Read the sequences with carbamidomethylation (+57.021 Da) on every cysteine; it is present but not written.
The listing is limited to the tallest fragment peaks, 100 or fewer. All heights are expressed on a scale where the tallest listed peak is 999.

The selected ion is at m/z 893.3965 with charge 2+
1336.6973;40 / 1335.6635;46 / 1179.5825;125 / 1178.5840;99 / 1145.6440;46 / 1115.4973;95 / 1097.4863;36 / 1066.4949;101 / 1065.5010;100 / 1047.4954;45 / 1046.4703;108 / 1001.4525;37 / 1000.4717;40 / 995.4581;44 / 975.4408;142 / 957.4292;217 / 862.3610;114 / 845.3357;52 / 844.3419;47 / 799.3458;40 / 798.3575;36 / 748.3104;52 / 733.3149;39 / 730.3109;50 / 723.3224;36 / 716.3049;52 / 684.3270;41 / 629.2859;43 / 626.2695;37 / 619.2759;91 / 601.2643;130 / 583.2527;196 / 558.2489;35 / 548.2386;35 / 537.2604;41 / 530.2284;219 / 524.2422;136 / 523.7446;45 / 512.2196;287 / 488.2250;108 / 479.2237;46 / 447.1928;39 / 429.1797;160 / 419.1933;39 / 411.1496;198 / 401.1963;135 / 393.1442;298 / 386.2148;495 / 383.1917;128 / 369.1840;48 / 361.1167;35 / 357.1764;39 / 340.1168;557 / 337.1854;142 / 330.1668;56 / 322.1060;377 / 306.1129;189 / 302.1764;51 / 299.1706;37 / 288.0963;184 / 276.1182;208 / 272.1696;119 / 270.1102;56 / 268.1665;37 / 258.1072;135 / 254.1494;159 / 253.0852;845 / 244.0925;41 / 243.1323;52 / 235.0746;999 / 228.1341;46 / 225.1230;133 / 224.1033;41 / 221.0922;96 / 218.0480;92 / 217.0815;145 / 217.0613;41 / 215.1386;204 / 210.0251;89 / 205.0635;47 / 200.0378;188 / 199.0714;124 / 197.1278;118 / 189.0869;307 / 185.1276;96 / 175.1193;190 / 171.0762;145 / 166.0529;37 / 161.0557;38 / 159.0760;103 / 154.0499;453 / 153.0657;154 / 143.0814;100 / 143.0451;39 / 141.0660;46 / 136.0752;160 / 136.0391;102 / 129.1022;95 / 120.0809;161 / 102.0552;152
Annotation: {"253.0852": "y2", "340.1168": "y3", "411.1496": "y4", "524.2422": "y5", "243.1323": "b2", "447.1928": "b4", "548.2386": "b5", "619.2759": "b6", "748.3104": "b7", "862.3610": "b8", "975.4408": "b9", "1046.4703": "b10", "189.0869": "y2-CH4SO", "235.0746": "y2-H2O", "276.1182": "y3-CH4SO", "322.1060": "y3-H2O", "393.1442": "y4-H2O", "225.1230": "b2-H2O", "383.1917": "b4-CH4SO", "429.1797": "b4-H2O", "530.2284": "b5-H2O", "601.2643": "b6-H2O", "730.3109": "b7-H2O", "798.3575": "b8-CH4SO", "844.3419": "b8-H2O", "845.3357": "b8-NH3", "957.4292": "b9-H2O", "1115.4973": "b11-H2O", "102.0552": "a1", "215.1386": "a2", "419.1933": "a4", "141.0660": "AS-H2O internal", "159.0760": "AS internal", "185.1276": "LA internal", "199.0714": "SE-H2O internal", "205.0635": "GM(+15.99) internal", "217.0815": "SE internal", "228.1341": "NL internal", "244.0925": "EN internal", "299.1706": "NLA internal", "306.1129": "GM(+15.99)T internal", "330.1668": "SEI internal", "357.1764": "ENL internal"}
Possible peptides:
1) ELGM(+15.99)TAENLASEIASM(+15.99)S, 0.99
Matched intensity: 56%
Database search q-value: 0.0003
Organism: Phaeodactylum tricornutum

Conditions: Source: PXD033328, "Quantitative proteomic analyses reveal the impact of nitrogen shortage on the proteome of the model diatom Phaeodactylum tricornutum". The sample comes from Phaeodactylum tricornutum. Conditions of this sample: strain: Pt1 CCMP2561; material: cells; time: 7 days. The protease here was trypsin. Mass spectrometer Q Exactive HF, fragmentation HCD.